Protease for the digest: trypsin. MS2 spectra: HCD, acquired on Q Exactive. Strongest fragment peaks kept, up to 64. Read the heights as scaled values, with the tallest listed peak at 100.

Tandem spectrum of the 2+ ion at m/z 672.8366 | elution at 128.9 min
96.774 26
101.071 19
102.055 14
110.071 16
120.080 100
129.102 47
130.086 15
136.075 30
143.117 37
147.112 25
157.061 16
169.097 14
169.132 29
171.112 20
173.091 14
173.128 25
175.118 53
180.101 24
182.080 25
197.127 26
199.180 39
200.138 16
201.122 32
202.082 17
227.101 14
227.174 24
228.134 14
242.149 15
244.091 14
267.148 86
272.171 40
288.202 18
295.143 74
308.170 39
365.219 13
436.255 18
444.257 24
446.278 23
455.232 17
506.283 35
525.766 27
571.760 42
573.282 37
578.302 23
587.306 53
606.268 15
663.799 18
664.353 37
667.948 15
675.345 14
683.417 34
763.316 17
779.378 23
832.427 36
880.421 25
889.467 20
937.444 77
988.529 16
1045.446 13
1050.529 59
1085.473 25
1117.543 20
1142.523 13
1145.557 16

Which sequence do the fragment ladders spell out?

The precursor ion at m/z 672.8366 carries charge 2+, so its neutral mass is 1343.659 Da.

From the C-terminus, the y series, with water plus one proton (19.018) as its origin:
y1 175.118: +156.100 = R
y2 272.171: +97.053 = P
y4 506.283: +234.112 = a gap that fits A + Y, or F + S, or H + P (order open)
y6 664.353: +158.070 = a gap that fits A + S, or G + T (order open)
y7 779.378: +115.025 = D
y8 880.421: +101.043 = T
y9 937.444: +57.023 = G
y10 1050.529: +113.085 = L/I
From: last y ion; to: whole peptide (MH+); difference: 294.14 = possibly F + F

Result: (294.14 Da)LGTD(158.070 Da)(234.112 Da)PR, incomplete where a mass is shown. L = Leu or Ile.

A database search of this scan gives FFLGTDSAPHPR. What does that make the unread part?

294.14 = FF (calculated 294.137)
158.070 = SA (calculated 158.069)
234.112 = PH (calculated 234.112)
Its calculated mass is 1343.662 Da, and the precursor gives 1343.659.

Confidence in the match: 0.99
Peak labels:
175.118: y1
272.171: y2
506.283: y4
664.353: y6
779.378: y7
880.421: y8
937.444: y9
1050.529: y10
525.766: y10++
295.143: b2
267.148: a2
110.071: imm H
120.080: imm F